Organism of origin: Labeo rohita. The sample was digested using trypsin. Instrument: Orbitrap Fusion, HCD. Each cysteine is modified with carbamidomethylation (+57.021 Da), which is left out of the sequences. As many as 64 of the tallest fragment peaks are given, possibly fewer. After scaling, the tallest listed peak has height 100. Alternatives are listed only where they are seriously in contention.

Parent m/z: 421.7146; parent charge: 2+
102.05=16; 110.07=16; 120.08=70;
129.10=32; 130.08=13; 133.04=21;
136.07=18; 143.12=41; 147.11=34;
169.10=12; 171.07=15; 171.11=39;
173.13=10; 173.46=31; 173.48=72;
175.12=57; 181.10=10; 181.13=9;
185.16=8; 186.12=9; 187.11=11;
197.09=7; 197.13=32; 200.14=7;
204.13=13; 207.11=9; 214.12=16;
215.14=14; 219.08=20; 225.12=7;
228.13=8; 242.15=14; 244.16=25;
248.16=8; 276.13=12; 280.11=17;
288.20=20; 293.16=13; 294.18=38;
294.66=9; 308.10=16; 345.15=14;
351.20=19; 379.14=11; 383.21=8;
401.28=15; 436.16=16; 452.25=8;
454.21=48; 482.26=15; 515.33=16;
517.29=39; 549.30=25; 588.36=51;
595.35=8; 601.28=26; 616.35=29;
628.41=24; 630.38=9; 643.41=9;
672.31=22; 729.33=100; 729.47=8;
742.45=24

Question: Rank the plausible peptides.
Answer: LGAFCFK
ID confidence: confident

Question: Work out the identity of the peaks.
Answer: 120.08 -> immonium F; 129.10 -> y1-H2O; 130.08 -> y1-NH3; 133.04 -> immonium C(cam); 143.12 -> a2; 147.11 -> y1; 171.11 -> b2; 242.15 -> b3; 276.13 -> internal-GAF; 294.18 -> y2; 379.14 -> internal-AFC; 436.16 -> internal-GAFC; 454.21 -> y3; 601.28 -> y4; 672.31 -> y5; 729.33 -> y6
Likely interfering peptide: RFVNVVPTFGK/3 at m/z 421.91, with 204.13 -> y2; 351.20 -> y3; 452.25 -> y4; 517.29 -> b4; 549.30 -> y5; 616.35 -> b5